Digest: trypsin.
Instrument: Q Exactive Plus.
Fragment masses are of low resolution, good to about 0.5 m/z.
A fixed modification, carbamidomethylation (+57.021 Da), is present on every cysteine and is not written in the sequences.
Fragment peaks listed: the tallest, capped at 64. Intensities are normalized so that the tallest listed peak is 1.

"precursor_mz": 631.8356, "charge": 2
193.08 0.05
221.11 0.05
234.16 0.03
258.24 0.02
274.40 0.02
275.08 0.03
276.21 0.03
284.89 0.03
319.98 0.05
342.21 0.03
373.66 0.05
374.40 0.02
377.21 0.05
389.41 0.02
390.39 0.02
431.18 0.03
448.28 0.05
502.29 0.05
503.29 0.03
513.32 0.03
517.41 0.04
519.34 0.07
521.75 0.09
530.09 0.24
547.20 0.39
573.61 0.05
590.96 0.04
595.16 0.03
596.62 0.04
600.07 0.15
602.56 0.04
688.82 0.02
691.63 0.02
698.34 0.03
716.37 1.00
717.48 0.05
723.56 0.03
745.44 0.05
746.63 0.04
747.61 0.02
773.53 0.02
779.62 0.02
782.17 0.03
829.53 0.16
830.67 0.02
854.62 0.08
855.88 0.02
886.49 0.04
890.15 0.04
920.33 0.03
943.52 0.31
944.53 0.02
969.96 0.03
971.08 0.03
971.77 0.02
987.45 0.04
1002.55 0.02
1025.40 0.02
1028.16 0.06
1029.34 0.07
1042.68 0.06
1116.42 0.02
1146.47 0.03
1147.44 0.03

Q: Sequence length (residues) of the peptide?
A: The peptide is 11 residues long.

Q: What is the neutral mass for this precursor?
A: With 1.00728 as the proton mass, (m/z − 1.00728) × 2 = 1261.657 Da.

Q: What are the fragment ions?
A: 377.21: y3 | 716.37: y6 | 829.53: y7 | 943.52: y8 | 1042.68: y9 | 521.75: y9++ | 221.11: b2 | 547.20: b5 | 773.53: b7 | 886.49: b8 | 987.45: b9 | 1116.42: b10 | 698.34: y6-H2O | 530.09: b5-NH3 | 193.08: a2 | 519.34: a5 | 717.48: y6 isotope | 830.67: y7 isotope | 944.53: y8 isotope

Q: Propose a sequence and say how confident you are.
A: GYVNLPELTEK [confident]